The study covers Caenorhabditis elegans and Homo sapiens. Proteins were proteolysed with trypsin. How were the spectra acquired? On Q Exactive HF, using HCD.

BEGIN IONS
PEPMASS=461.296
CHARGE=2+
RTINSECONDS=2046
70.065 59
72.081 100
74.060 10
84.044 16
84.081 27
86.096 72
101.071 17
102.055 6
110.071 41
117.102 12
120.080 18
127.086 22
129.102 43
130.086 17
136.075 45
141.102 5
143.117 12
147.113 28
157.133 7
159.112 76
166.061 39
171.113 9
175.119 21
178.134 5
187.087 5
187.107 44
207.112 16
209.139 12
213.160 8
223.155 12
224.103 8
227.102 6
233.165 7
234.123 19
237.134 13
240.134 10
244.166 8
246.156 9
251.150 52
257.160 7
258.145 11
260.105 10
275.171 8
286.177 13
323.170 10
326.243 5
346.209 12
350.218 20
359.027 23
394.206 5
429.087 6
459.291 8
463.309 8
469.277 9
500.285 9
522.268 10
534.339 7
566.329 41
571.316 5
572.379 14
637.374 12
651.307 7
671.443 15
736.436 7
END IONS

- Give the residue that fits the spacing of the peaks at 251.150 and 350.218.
  Observed 99.068, residue mass 99.068, matched to valine (V).

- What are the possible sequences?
    IHVILAQK | 99%

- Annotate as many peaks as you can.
  72.081 (Imm-V), 84.044 (Imm-Q-NH3), 84.081 (Imm-K-NH3), 86.096 (Imm-L/I), 101.071 (Imm-Q), 110.071 (Imm-H), 129.102 (y1-H2O), 130.086 (y1-NH3), 147.113 (y1), 223.155 (a2), 251.150 (b2), 257.160 (y2-H2O), 258.145 (y2-NH3), 275.171 (y2), 326.243 (internal-VIL), 346.209 (y3), 350.218 (b3), 459.291 (y4), 572.379 (y5), 671.443 (y6)
Likely also present: SVVAPPGAPK (2+, m/z 461.77): 187.107 (b2), 244.166 (y2), 286.177 (b3), 469.277 (y5), 566.329 (y6), 736.436 (y8)